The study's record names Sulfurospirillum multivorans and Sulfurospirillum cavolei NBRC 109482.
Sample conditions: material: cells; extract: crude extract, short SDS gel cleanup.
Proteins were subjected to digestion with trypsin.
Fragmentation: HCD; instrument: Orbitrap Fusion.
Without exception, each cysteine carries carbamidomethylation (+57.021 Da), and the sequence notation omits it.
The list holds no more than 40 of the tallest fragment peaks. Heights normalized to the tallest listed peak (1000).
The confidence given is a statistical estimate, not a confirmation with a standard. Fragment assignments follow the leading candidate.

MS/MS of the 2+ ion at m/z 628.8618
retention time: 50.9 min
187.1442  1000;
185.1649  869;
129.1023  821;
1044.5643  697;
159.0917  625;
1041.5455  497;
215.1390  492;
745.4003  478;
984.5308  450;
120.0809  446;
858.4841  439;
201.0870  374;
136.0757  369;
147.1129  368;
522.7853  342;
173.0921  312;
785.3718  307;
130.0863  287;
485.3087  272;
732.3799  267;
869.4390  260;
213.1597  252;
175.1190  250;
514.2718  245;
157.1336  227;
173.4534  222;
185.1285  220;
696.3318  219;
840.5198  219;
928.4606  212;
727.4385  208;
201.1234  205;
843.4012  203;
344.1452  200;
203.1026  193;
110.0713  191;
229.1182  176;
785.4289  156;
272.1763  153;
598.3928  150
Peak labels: 147.1129 (y1 +K), 745.4003 (y6), 858.4841 (y7 +L), 1044.5643 (y8 +W), 522.7853 (y8^2), 213.1597 (b2 +LV), 129.1023 (y1-H2O), 130.0863 (y1-NH3), 514.2718 (y8-NH3^2), 185.1649 (a2), 110.0713 (immonium H), 136.0757 (immonium Y), 159.0917 (immonium W)
Top hit: LVWLNAHYIK
Confidence: highly likely, 90%
Formula: C62H93N15O13; Calculated monoisotopic mass: 1255.7077 Da; Intensity explained: 43%; Bonds covered: 4 of 9; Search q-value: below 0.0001; Precursor neutral mass: 1255.709 Da; Residues whose order the peaks leave open: L1-V2, N5-I9
Another precursor seems to contribute: GETELELPIGAK (2+), giving 485.3087 (y5), 598.3928 (y6), 727.4385 (y7), 840.5198 (y8)